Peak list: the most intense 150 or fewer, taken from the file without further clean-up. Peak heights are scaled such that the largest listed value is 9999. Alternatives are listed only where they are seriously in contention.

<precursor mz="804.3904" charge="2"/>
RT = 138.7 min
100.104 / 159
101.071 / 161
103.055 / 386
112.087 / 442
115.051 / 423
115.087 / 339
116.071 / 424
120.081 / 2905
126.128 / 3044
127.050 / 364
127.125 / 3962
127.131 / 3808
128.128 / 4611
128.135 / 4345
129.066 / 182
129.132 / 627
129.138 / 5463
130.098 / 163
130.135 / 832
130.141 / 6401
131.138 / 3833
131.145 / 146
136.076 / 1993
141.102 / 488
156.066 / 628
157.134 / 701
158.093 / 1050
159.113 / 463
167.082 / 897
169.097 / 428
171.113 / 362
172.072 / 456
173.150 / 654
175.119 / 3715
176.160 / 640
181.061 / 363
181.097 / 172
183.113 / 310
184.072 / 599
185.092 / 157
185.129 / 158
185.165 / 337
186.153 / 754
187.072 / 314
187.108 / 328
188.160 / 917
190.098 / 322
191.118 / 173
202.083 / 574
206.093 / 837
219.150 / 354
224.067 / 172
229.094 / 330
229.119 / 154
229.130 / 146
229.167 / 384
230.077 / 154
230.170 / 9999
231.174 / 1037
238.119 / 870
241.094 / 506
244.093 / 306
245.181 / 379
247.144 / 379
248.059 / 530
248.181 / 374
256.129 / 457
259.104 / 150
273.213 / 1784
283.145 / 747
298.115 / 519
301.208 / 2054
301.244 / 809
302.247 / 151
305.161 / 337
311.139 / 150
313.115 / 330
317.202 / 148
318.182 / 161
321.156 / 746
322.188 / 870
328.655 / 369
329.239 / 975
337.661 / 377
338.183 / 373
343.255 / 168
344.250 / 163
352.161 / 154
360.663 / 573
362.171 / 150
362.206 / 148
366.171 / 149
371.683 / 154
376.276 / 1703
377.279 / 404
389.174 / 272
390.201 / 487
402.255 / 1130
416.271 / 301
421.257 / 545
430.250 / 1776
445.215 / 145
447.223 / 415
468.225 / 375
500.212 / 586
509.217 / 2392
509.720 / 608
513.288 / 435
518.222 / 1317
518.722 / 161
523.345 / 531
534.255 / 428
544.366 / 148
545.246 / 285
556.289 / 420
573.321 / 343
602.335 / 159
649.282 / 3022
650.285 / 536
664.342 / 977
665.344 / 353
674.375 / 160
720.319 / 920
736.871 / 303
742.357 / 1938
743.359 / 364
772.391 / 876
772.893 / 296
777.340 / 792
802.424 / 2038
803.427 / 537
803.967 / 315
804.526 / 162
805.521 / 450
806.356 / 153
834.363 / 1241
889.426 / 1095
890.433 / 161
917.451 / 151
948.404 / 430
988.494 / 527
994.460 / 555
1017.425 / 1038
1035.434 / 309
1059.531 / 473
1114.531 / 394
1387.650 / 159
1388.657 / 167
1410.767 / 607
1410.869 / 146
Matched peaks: 175.12 y1; 338.18 y2; 556.29 y4; 802.42 y6; 917.45 y7; 301.21 b1; 430.25 b2; 806.36 b5; 158.09 y1-NH3; 321.16 y2-NH3; 468.23 y3-NH3; 1114.53 y9-CH4SO; 513.29 b3-CH4SO; 742.36 b5-CH4SO; 889.43 b6-CH4SO; 988.49 b7-CH4SO; 1059.53 b8-CH4SO; 273.21 a1; 402.26 a2; 772.39 precursor-CH4SO²⁺; 318.18 FVA internal; 362.17 DFV internal; 112.09 imm R-NH3; 120.08 imm F; 136.08 imm Y; 230.17 intact tag; 126.13 tag reporter; 127.13 tag reporter; 127.13 tag reporter; 128.13 tag reporter; 128.14 tag reporter; 129.13 tag reporter; 129.14 tag reporter; 130.14 tag reporter; 130.14 tag reporter; 131.14 tag reporter; 131.15 tag reporter; 231.17 intact tag+i; 743.36 b5-CH4SO+i; 772.89 precursor-CH4SO²⁺+i; 803.43 y6+i; 890.43 b6-CH4SO+i
Likeliest peptide: (tmt)-AEM(ox)NDFVAFYR, 99%
Modified residues: a TMT 6/10/11-plex tag on the N-terminus and oxidation on M3
Chemical formula: C70[13C]4H107N16[15N]O21S
Precursor error: +0.6 ppm
Explained intensity: 60%
Backbone bonds with an ion: 7 of 10
Neutral mass: 1606.766 Da

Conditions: Taxon: Emiliania huxleyi. Digestion protease: trypsin. The instrument was Q Exactive HF, and the fragmentation method was HCD.